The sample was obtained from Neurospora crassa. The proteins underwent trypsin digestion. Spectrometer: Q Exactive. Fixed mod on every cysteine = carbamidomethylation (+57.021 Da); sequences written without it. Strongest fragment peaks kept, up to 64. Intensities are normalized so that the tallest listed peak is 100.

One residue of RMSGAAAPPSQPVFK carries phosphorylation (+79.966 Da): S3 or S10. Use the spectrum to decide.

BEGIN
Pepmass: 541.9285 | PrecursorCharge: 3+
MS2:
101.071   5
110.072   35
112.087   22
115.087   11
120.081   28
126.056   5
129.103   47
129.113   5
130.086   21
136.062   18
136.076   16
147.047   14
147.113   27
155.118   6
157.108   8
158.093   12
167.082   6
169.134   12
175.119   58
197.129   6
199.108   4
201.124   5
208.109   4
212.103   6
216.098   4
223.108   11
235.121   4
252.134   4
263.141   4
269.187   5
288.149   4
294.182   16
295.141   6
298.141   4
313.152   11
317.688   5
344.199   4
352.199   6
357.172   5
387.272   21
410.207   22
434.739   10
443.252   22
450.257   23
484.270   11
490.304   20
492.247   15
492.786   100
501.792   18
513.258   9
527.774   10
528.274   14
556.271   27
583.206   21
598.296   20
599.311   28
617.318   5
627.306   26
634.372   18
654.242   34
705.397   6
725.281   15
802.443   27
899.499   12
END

Placement on S3 fits y8++ at 450.257, b6 at 654.242 and y7 at 802.443; placement on S10 does not. The modification is located at S3, i.e. RMS(+79.97)GAAAPPSQPVFK.

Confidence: 99%
Annotation: 101.071 -> imm(Q); 112.087 -> imm(R-NH3); 120.081 -> imm(F); 129.103 -> y1-H2O; 129.113 -> a1; 130.086 -> y1-NH3; 147.113 -> y1; 197.129 -> y3++; 288.149 -> b2; 294.182 -> y2; 295.141 -> int. PSQ-H2O; 313.152 -> int. PSQ; 344.199 -> y6-H2O++; 357.172 -> b3-H3PO4; 410.207 -> int. PPSQ; 450.257 -> y8++; 490.304 -> y4; 556.271 -> b6-H3PO4; 583.206 -> b5; 627.306 -> b7-H3PO4; 654.242 -> b6; 705.397 -> y6; 725.281 -> b7; 802.443 -> y7; 899.499 -> y8